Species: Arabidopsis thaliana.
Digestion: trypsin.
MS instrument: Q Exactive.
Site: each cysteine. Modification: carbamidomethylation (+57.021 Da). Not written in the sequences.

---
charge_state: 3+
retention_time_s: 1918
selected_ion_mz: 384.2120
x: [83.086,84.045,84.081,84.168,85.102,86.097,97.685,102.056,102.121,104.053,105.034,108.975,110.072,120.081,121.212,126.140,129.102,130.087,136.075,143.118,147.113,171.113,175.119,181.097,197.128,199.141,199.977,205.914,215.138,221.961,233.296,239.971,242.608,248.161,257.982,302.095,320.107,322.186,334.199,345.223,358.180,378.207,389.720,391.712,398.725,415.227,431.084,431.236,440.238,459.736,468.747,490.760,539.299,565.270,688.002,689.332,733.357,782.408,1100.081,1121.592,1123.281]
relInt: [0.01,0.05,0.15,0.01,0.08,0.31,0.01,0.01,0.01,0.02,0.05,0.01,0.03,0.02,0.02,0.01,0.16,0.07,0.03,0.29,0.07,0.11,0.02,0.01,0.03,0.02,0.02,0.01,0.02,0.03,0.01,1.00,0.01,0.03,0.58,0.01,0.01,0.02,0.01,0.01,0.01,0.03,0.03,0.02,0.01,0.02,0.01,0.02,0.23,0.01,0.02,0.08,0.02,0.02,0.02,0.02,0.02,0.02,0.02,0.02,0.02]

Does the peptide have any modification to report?
No modification to report.

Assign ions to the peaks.
147.113 -> y(1) +K, 248.161 -> y(2) +T, 782.408 -> y(6), 391.712 -> y(6)++, 440.238 -> y(7)++ +P, 490.760 -> y(8)++ +T, 171.113 -> b(2) +GL, 129.102 -> y(1)-H2O, 130.087 -> y(1)-NH3, 431.236 -> y(7)-H2O++, 143.118 -> a(2), 378.207 -> p-H2O+++, 84.081 -> K-NH3 immonium, 86.097 -> L/I immonium, 136.075 -> Y immonium

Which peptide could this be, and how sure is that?
GLTPNRYTTK, probability 99%

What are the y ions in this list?
y1, y2, y6, y7 and y8.

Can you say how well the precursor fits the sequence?
With a calculated m/z of 384.2120, the error comes to 0.0 ppm.